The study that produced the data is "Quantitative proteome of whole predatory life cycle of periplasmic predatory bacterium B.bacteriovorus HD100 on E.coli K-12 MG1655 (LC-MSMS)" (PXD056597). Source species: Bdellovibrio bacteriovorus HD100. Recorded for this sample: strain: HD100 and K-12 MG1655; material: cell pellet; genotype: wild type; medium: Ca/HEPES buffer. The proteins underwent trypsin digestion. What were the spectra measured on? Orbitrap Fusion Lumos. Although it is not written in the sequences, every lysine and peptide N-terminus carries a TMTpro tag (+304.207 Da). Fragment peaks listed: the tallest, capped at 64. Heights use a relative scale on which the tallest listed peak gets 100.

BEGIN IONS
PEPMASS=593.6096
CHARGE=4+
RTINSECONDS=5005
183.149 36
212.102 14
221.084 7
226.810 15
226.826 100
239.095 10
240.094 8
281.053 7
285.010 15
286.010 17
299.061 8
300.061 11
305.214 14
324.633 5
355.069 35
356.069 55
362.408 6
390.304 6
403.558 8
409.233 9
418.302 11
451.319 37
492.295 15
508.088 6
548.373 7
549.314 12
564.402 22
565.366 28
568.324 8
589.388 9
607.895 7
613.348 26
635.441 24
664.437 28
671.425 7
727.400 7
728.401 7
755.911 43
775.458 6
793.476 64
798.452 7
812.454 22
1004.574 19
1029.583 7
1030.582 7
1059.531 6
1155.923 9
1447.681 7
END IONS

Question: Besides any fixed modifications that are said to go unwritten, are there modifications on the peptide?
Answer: No modifications to list.

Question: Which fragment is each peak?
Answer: y_1+ 451.319, y_2+ 564.402, y_3+ 635.441, b_3++ 492.295, b_4++ 549.314, b_5++ 613.348, b_7++ 727.400, b_8++ 755.911, b_9++ 812.454, y_8-NH3++ 565.366, intact tag 305.214

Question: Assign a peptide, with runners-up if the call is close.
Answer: MDKNQLDGLLALK, 99%

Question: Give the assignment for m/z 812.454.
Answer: The ion at m/z 812.454 is b_9++, corresponding to the first 9 residues (MDKNQLDGL), charge 2+.

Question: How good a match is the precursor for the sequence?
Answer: Using the theoretical m/z of 593.6104, one obtains an error of -1.4 ppm.